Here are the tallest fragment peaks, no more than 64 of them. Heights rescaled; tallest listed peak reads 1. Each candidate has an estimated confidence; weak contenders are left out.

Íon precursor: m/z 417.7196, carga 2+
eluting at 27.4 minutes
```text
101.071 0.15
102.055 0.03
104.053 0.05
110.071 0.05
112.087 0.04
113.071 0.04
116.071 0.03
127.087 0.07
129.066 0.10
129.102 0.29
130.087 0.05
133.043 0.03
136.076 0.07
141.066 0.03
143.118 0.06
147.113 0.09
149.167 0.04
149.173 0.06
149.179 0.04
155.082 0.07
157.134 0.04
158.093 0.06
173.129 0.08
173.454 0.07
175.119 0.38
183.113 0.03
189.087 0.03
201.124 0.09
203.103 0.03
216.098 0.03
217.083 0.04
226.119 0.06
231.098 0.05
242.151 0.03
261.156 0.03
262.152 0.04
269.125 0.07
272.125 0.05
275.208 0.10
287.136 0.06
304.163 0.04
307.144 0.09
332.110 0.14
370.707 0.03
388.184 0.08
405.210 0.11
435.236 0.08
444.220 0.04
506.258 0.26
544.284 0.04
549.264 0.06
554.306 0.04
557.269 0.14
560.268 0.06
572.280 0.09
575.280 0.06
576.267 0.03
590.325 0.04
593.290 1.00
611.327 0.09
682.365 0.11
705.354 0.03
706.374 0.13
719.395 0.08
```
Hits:
- GAISTTER, 99%
Molecular formula: C33H59N11O14
Source protein: Glycine--tRNA ligase alpha subunit (glyQ, Q8RH45)
Position in protein: 250-257
Taxon: Fusobacterium nucleatum
Interpreted peaks: 593.290 [y5]; 175.119 [y1]; 506.258 [y4]; 101.071 [a2]; 706.374 [y6]; 405.210 [y3]; 129.066 [b2]; 201.124 [internal IS]; 388.184 [y3-NH3]; 173.129 [internal IS-CO]; 158.093 [y1-NH3]; 287.136 [y2-NH3]; 575.280 [y5-H2O]; 231.098 [internal TE]; 304.163 [y2]; 112.087 [immonium R-NH3]; 189.087 [internal ST]; 102.055 [immonium E]; 242.151 [b3]; 203.103 [internal TT]; 183.113 [internal IS-H2O]; 576.267 [y5-NH3]

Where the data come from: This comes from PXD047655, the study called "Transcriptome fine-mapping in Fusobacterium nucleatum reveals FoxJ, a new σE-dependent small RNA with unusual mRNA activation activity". The sample was obtained from Fusobacterium nucleatum subsp. nucleatum ATCC 23726. Conditions of this sample: strain: ATCC 23726; material: cells; genome: NZ_CP028109.1. Digest: trypsin. MS instrument: Orbitrap Fusion | fragmentation: HCD.